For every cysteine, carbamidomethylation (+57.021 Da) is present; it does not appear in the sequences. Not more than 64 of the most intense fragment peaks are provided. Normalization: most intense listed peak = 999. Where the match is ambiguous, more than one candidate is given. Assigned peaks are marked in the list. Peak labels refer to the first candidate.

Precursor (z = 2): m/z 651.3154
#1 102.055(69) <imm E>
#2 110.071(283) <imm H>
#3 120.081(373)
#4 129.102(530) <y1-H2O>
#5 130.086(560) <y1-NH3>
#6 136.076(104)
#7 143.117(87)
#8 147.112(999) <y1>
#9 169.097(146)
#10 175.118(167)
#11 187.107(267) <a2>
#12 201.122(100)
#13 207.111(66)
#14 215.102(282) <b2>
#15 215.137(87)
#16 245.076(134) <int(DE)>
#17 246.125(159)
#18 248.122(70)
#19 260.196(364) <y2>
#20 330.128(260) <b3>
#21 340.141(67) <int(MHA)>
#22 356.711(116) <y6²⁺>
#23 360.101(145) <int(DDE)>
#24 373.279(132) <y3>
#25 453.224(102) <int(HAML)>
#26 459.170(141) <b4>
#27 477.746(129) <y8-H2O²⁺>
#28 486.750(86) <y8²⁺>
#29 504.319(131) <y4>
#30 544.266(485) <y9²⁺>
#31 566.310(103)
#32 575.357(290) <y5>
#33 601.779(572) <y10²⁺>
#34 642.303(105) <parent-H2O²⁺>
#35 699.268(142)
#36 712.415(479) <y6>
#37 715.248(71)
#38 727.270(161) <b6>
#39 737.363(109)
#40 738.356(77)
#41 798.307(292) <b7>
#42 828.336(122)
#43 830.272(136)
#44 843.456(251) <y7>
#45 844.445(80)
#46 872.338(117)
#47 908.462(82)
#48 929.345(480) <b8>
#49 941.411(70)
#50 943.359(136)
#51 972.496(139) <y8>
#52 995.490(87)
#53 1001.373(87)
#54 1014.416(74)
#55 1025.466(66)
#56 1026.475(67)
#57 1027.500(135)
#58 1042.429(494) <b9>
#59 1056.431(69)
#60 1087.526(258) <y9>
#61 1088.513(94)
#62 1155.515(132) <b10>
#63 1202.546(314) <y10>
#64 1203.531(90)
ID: VDDEMHAMLIK
Reliability: confident
Chemical formula: C55H92N14O18S2
Share of listed intensity explained: 73%
Bonds covered: 10 of 10
Measured neutral mass: 1300.616 Da

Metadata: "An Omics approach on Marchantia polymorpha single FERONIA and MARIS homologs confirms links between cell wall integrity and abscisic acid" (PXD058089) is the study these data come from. Taxon: Marchantia polymorpha. Conditions of this sample: run type: fraction series; material: thallus with rhizoids; pooled conditions: Tak-1, Tak-2, Mpfer-1, Mpmri-1; extract: strong cation exchange fractionation; fraction: SCX fraction 7. Protein cleavage by trypsin. Setup: Q Exactive Plus, HCD.